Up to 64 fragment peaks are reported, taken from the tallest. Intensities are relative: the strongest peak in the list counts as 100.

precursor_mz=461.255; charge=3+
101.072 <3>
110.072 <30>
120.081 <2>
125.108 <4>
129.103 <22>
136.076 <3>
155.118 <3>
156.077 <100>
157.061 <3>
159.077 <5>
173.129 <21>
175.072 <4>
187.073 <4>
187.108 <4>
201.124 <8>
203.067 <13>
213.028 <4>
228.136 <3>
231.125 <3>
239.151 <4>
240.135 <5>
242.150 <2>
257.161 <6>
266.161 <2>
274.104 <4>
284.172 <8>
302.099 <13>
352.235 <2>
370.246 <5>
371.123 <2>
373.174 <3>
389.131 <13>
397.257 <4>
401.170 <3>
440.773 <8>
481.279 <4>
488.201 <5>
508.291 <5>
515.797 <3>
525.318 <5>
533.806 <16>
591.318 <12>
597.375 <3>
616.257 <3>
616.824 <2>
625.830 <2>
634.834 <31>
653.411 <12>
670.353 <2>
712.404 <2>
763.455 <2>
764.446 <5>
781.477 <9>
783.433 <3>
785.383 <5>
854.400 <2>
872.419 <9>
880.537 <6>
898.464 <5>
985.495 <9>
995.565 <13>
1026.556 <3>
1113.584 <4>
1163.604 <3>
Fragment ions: y(1) 156.077 | y(2) 284.172 | y(3) 397.257 | y(4) 525.318 | y(5) 653.411 | y(6) 781.477 | y(7) 880.537 | y(7)^2 440.773 | y(8) 995.565 | y(9)^2 533.806 | y(10)^2 591.318 | y(11)^2 634.834 | b(2) 201.124 | b(9) 985.495 | y(2)-H2O 266.161 | y(4)-NH3 508.291 | y(6)-NH3 764.446 | y(11)-H2O^2 625.830 | a(2) 173.129 | internal-DA-CO 159.077 | internal-SD-CO 175.072 | internal-DA 187.073 | internal-SD 203.067 | internal-VQ 228.136 | internal-QI 242.150 | internal-QK 257.161 | internal-SDA 274.104 | internal-DAD 302.099 | internal-KQI 370.246 | internal-SDAD 389.131 | internal-DADV 401.170 | immonium Q 101.072 | immonium H 110.072
Peptide matches:
* LSDADVQKQIKH (prob. 99%)
Molecular formula: C59H100N18O20; Bond coverage: 11 of 11; Species: Homo sapiens; Residues the ladder does not order: none

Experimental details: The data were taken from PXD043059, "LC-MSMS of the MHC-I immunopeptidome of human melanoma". The sample is from Homo sapiens. Conditions of this sample: extract: MHC class I immunoprecipitated peptides. A protease was not used on the sample before the peptides were measured. The instrument was orbitrap.